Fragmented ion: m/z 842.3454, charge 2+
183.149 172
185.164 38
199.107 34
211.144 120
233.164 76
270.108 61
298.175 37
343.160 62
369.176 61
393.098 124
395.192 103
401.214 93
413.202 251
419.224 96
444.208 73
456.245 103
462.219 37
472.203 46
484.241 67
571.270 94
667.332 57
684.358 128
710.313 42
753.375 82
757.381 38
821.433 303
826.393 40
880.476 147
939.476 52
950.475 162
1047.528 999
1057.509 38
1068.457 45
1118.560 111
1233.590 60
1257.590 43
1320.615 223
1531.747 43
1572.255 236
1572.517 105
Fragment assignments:
- y4, 462.219
- y4-18, 444.208
Top candidate: [Gln->pyro-Glu]-QGDPGDEM[Oxidation]FFVEEGK (toss-up)
Observed mass: 1682.676 Da
Probably co-isolated: IVENDIITVPLSDAPESTTIQGSK/3 at m/z 843.11, with y4 419.224, b4 456.245, b5 571.270, b6 684.358, y8 821.433, y9 950.475, y10 1047.528, y12 1233.590

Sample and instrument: Sample: Schistosoma mansoni. Sample details: material: esophageal fragment of adult worm; time: adult, 45 days after mouse infection. Digestion of the proteins employed trypsin. Data were collected on Q Exactive HF.